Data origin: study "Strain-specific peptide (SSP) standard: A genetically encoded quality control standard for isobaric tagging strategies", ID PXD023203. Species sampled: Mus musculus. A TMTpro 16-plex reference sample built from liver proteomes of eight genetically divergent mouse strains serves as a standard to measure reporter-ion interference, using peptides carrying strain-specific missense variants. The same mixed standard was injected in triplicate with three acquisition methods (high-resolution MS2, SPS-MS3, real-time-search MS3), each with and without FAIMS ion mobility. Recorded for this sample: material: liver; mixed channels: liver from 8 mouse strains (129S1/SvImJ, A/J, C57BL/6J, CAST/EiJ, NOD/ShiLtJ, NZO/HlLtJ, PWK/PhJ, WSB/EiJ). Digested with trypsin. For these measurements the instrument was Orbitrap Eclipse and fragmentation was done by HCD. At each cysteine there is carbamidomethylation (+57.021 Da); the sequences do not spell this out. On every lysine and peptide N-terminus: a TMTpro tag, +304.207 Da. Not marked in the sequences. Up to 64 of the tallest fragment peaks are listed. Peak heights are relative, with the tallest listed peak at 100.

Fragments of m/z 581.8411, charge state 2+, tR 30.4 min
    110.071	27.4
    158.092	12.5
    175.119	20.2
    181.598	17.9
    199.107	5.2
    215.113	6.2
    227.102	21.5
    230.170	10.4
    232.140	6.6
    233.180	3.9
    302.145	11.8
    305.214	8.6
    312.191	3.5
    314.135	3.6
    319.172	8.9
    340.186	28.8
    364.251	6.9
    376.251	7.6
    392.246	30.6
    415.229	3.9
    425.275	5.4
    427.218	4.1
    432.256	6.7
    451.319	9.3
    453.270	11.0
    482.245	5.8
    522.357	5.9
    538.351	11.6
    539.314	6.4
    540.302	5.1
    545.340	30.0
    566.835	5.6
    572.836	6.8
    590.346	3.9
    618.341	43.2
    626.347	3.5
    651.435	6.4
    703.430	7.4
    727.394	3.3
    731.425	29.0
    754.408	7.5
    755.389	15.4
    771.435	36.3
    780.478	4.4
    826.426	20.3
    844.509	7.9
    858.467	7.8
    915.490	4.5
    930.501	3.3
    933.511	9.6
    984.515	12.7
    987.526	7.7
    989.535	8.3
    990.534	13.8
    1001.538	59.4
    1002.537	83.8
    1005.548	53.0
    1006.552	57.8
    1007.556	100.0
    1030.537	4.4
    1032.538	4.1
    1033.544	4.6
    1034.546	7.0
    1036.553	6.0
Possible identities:
1) SPEIISGR (very strong)
Theoretical neutral mass: 1161.6678 Da; Bond coverage: 6 of 7; Protein match: Mitochondrial pyruvate carrier 1 (Mpc1, P63030); Protein positions: 47-54; Order taken from the database: P2-E3
Fragment ions: 158.092 -> y1-NH3 | 175.119 -> y1 | 215.113 -> y2-NH3 | 232.140 -> y2 | 302.145 -> y3-NH3 | 305.214 -> tag ion | 319.172 -> y3 | 340.186 -> int(PEI) | 364.251 -> a1 | 392.246 -> b1 | 415.229 -> y4-NH3 | 432.256 -> y4 | 453.270 -> int(PEII) | 540.302 -> int(PEIIS) | 545.340 -> y5 | 572.836 -> parent-H2O++ | 590.346 -> a3 | 618.341 -> b3 | 703.430 -> a4 | 731.425 -> b4 | 754.408 -> y7-NH3 | 771.435 -> y7 | 844.509 -> b5